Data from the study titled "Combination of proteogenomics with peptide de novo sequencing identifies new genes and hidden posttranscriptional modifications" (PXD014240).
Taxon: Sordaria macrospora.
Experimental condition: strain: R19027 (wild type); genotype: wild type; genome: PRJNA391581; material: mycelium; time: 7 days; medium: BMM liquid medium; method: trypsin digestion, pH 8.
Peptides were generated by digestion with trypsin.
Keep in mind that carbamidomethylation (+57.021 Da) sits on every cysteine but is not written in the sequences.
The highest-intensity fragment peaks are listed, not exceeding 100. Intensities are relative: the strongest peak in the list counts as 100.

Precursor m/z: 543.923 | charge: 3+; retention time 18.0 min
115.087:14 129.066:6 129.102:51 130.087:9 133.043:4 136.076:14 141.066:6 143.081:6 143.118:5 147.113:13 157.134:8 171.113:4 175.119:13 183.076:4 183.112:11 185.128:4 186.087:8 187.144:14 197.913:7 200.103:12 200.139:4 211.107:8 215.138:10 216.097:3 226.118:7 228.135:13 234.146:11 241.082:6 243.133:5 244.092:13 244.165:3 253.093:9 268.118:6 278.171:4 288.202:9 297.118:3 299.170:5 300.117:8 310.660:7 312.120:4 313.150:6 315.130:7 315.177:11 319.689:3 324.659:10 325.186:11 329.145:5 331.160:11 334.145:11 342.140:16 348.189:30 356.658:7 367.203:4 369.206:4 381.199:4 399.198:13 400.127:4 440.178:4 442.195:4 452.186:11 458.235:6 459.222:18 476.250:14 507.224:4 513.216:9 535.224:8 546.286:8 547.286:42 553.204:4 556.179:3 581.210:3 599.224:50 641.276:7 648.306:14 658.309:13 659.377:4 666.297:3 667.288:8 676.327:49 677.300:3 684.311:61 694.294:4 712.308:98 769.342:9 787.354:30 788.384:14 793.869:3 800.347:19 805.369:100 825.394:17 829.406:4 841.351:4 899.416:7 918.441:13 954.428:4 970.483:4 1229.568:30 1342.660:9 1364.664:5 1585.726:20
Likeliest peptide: AQHDM[+15.9949]LLEEAQNSK [0.99]
Modified residues: oxidation on M5
Elemental formula: C66H108N20O26S
Bonds covered: 11 of 13
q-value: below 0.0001
Protein match: Myosin class II heavy chain (SMACR_05260, A0A8S8ZPH4)
Taxon: Sordaria macrospora
Neutral mass: 1628.747 Da
Order not fixed by the main ion series: A1-Q2, H3-D4
Assignments: 147.113 (y(1)) | 234.146 (y(2)) | 348.189 (y(3)) | 476.250 (y(4)) | 547.286 (y(5)) | 676.327 (y(6)) | 805.369 (y(7)) | 200.103 (b(2)) | 452.186 (b(4)) | 599.224 (b(5)) | 300.117 (b(5)²⁺) | 712.308 (b(6)) | 356.658 (b(6)²⁺) | 825.394 (b(7)) | 954.428 (b(8)) | 129.102 (y(1)-H2O) | 130.087 (y(1)-NH3) | 331.160 (y(3)-NH3) | 458.235 (y(4)-H2O) | 459.222 (y(4)-NH3) | 658.309 (y(6)-H2O) | 787.354 (y(7)-H2O) | 183.076 (b(2)-NH3) | 535.224 (b(5)-CH4SO) | 581.210 (b(5)-H2O) | 648.306 (b(6)-CH4SO) | 694.294 (b(6)-H2O) | 684.311 (a(6)) | 215.138 (internal-LE-CO) | 243.133 (internal-LE) | 253.093 (internal-HD) | 329.145 (internal-EAQ) | 400.127 (internal-HDM[+15.9949]) | 513.216 (internal-HDM[+15.9949]L)